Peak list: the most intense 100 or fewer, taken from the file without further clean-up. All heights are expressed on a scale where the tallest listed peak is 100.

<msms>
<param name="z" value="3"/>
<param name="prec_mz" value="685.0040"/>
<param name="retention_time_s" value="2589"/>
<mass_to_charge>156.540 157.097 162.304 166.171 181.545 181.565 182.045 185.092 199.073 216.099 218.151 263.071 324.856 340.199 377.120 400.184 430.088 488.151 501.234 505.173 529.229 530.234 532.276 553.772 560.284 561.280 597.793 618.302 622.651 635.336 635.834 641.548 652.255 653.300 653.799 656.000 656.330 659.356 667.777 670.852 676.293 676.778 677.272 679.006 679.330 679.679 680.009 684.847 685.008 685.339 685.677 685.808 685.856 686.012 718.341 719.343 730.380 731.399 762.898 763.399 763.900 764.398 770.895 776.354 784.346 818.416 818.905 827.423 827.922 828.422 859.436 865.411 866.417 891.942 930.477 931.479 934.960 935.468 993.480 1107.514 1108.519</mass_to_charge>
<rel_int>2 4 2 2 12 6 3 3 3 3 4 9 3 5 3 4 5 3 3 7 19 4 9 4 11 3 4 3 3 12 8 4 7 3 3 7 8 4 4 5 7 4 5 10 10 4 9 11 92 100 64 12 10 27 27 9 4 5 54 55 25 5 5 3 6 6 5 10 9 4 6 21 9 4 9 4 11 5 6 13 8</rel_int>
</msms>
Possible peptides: {"SPSQEPSAPGK[+57.0215]AEAVGEQAR": "favoured"}
Measured neutral mass: 2051.990 Da
Peaks accounted for:
- 560.284: y5
- 659.356: y6
- 730.380: y7
- 859.436: y8
- 930.477: y9
- 635.336: y12 2+
- 670.852: y13 2+
- 762.898: y15 2+
- 827.423: y16 2+
- 934.960: y18 2+
- 656.000: y19 3+
- 185.092: b2
- 400.184: b4
- 529.229: b5
- 784.346: b8
- 597.793: b12 2+
- 818.416: y16-H2O 2+
- 818.905: y16-NH3 2+
- 553.772: b11-NH3 2+
- 653.300: b13-H2O 2+
- 157.097: a2
- 501.234: a5
- 679.006: prec-H2O 3+
- 679.330: prec-NH3 3+
- 685.008: prec 3+
- 216.099: internal SQ
- 340.199: internal PGK[+57.0215]
- 530.234: b5 iso1
- 635.834: y12 2+ iso1
- 653.799: b13-H2O 2+ iso1
- 656.330: y19 3+ iso1
- 685.339: prec 3+ iso1
- 685.677: prec 3+ iso2
- 686.012: prec 3+ iso3
- 763.399: y15 2+ iso1
- 763.900: y15 2+ iso2
- 764.398: y15 2+ iso3
- 827.922: y16 2+ iso1
- 828.422: y16 2+ iso2
- 931.479: y9 iso1
- 935.468: y18 2+ iso1

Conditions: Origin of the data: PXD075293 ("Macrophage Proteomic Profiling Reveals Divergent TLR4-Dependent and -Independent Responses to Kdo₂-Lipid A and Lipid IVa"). The sample is from Mus musculus. The sample: strain: immortalized bone-marrow-derived macrophages (iBMDM); material: cells; genotype: wild type; treatment: Pam3CSK4 priming then transfected Kdo2-lipid A (double stimulation); time: 6 h priming then 24 h transfection. The proteins had been digested by trypsin. Fragmentation by HCD; spectra measured on LTQ Orbitrap Elite.